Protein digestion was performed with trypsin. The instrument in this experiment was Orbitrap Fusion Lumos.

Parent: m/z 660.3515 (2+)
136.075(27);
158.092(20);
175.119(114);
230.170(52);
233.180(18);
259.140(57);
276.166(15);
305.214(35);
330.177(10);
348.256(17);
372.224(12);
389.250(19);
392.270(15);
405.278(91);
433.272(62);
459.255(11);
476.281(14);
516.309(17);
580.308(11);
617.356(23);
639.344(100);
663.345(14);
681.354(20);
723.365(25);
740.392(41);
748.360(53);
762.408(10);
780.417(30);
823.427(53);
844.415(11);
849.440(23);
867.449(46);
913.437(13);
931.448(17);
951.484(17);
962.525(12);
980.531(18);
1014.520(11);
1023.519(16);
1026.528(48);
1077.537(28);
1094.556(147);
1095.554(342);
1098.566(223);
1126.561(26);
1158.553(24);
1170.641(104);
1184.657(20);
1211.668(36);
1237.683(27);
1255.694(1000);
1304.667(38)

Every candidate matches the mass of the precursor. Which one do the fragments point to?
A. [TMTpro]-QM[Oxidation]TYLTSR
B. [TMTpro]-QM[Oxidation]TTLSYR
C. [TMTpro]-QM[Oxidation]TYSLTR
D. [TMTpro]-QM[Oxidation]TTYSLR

The answer is C. b and y ions that find a matching peak: 8 for A, 6 for B, 11 for C and 6 for D.

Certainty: firm
Marked peaks: [(175.119, "y1"), (276.166, "y2"), (389.250, "y3"), (476.281, "y4"), (639.344, "y5"), (740.392, "y6"), (433.272, "b1"), (580.308, "b2"), (681.354, "b3"), (844.415, "b4"), (931.448, "b5"), (158.092, "y1-NH3"), (259.140, "y2-NH3"), (372.224, "y3-NH3"), (459.255, "y4-NH3"), (723.365, "y6-NH3"), (823.427, "y7-CH4SO"), (516.309, "b2-CH4SO"), (617.356, "b3-CH4SO"), (663.345, "b3-H2O"), (780.417, "b4-CH4SO"), (867.449, "b5-CH4SO"), (913.437, "b5-H2O"), (980.531, "b6-CH4SO"), (1026.528, "b6-H2O"), (405.278, "a1"), (136.075, "imm(Y)"), (305.214, "intact tag")]